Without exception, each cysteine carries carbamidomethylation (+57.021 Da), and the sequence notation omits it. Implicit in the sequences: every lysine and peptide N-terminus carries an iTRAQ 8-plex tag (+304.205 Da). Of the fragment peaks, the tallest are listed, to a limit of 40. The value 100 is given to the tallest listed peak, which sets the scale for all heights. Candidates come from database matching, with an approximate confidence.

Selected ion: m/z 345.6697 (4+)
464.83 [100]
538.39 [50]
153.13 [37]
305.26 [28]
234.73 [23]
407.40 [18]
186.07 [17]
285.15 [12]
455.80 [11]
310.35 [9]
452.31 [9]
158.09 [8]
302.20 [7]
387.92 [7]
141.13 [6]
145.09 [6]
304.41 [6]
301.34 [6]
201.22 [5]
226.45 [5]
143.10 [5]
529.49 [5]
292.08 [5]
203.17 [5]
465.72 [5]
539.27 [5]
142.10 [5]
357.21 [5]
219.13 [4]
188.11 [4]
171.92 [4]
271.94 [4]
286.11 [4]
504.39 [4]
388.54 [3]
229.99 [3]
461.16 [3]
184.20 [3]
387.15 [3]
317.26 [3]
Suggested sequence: FDDDDHRR (0.85)
PTMs: only the fixed ones | Formula: C50[13C]7H86N19[15N]O20 | Calculated mass: 1378.6532 Da | Precursor error: -2.6 ppm | Intensity explained: 38% | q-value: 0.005 | Measured neutral mass: 1378.650 Da | Residues the ladder does not order: H6-R8
Peak annotations:
234.73  y3^2
407.40  y6^2
464.83  y7^2
310.35  y7^3
452.31  b1
455.80  y7-H2O^2

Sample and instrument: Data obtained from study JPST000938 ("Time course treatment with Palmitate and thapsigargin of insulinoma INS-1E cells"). The analysed material came from Rattus rattus. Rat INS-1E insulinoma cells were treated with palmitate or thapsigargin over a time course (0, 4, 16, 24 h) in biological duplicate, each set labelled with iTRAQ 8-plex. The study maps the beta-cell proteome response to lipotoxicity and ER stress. Sample conditions: material: INS-1E insulinoma cells; strain: INS-1E. Enzyme: trypsin. Acquisition: CID on LTQ Orbitrap Velos. Low-resolution MS/MS; allow 0.5 m/z on fragment masses.